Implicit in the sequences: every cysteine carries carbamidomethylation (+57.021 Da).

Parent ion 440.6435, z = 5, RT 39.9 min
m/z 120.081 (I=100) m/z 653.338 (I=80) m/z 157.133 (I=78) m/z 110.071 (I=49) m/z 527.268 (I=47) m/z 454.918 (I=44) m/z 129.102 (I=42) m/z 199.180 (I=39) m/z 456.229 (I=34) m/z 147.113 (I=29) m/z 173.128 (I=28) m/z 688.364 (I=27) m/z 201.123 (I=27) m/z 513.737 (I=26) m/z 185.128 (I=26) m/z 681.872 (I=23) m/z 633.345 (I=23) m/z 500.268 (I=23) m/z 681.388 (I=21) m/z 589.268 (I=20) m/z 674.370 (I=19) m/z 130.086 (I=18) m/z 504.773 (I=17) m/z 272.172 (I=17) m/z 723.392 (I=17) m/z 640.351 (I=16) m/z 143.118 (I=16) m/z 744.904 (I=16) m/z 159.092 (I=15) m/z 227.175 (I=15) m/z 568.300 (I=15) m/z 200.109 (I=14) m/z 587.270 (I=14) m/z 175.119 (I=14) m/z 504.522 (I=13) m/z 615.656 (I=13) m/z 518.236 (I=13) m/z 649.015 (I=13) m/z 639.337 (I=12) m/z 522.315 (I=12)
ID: ALAVNPRDPPRWSVLAGHSR, probability 0.90
Calculated monoisotopic mass: 2198.1821 Da | Precursor error: -0.4 ppm | Bonds covered: 9 of 19 | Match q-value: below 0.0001 | Order not shown by the fragments: A1-L2, A3-V4, N5-D8, P10-V14, H18-S19
Matched peaks:
m/z 120.081 (I=100)(unknown) m/z 653.338 (I=80)(unknown) m/z 157.133 (I=78)(a2) m/z 110.071 (I=49)(imm(H)) m/z 527.268 (I=47)(y5) m/z 454.918 (I=44)(y12 3+) m/z 129.102 (I=42)(unknown) m/z 199.180 (I=39)(unknown) m/z 456.229 (I=34)(y4) m/z 147.113 (I=29)(unknown) m/z 173.128 (I=28)(unknown) m/z 688.364 (I=27)(unknown) m/z 201.123 (I=27)(unknown) m/z 513.737 (I=26)(unknown) m/z 185.128 (I=26)(b2) m/z 681.872 (I=23)(y12 2+) m/z 633.345 (I=23)(y11 2+) m/z 500.268 (I=23)(unknown) m/z 681.388 (I=21)(unknown) m/z 589.268 (I=20)(unknown) m/z 674.370 (I=19)(unknown) m/z 130.086 (I=18)(unknown) m/z 504.773 (I=17)(unknown) m/z 272.172 (I=17)(unknown) m/z 723.392 (I=17)(int. PPRWSV) m/z 640.351 (I=16)(y6) m/z 143.118 (I=16)(unknown) m/z 744.904 (I=16)(unknown) m/z 159.092 (I=15)(imm(W)) m/z 227.175 (I=15)(unknown) m/z 568.300 (I=15)(unknown) m/z 200.109 (I=14)(y3 2+) m/z 587.270 (I=14)(unknown) m/z 175.119 (I=14)(y1) m/z 504.522 (I=13)(unknown) m/z 615.656 (I=13)(y16 3+) m/z 518.236 (I=13)(unknown) m/z 649.015 (I=13)(unknown) m/z 639.337 (I=12)(unknown) m/z 522.315 (I=12)(unknown)

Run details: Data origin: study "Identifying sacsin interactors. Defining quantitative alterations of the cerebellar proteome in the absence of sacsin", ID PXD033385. Organisms in this study: Homo sapiens and Mus musculus. Conditions of this sample: strain: C57BL/6; material: cerebellum; genotype: wild type; extract: whole tissue lysate (8 M urea); method: Orbitrap Exploris 480. The proteins had been digested by trypsin. Fragmentation was done with HCD.